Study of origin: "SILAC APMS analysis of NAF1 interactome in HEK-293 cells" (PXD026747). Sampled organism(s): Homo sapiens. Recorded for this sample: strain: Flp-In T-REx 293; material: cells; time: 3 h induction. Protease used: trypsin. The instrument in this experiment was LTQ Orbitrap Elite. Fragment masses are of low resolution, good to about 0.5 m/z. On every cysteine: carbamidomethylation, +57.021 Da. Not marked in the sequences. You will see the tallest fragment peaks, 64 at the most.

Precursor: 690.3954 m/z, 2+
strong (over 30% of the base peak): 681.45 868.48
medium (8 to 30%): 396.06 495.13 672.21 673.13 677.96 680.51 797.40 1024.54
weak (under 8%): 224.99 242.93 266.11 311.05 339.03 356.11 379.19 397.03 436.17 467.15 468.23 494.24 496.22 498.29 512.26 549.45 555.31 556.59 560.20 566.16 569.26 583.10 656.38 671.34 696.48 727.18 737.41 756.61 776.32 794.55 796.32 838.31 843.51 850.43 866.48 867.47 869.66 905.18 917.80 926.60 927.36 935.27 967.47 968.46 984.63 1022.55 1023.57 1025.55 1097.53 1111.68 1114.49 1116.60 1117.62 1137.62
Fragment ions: 266.11 [y2], 379.19 [y3], 436.17 [y4], 549.45 [y5], 696.48 [y6], 797.40 [y7], 868.48 [y8], 967.47 [y9], 1024.54 [y10], 1137.62 [y11], 242.93 [b2], 356.11 [b3], 512.26 [b5], 850.43 [y8-H2O], 339.03 [b3-NH3], 396.06 [b4-NH3], 494.24 [b5-H2O], 495.13 [b5-NH3], 566.16 [b6-NH3], 926.60 [b9-H2O], 927.36 [b9-NH3], 555.31 [a6], 656.38 [a7], 681.45 [prec-H2O++], 397.03 [b4-NH3 M+1], 496.22 [b5-NH3 M+1], 869.66 [y8 M+1], 968.46 [y9 M+1], 1025.55 [y10 M+1]
Sequence: QNIGVATFIGLDK[Label:2H(4)] - 99%
Chemical formula: C62H98[2H]4N16O19 | Backbone bonds with an ion: 10 of 12 | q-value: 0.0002 | Protein: Structural maintenance of chromosomes protein 4 (SMC4, Q9NTJ3) | Species: Homo sapiens | Neutral mass: 1378.776 Da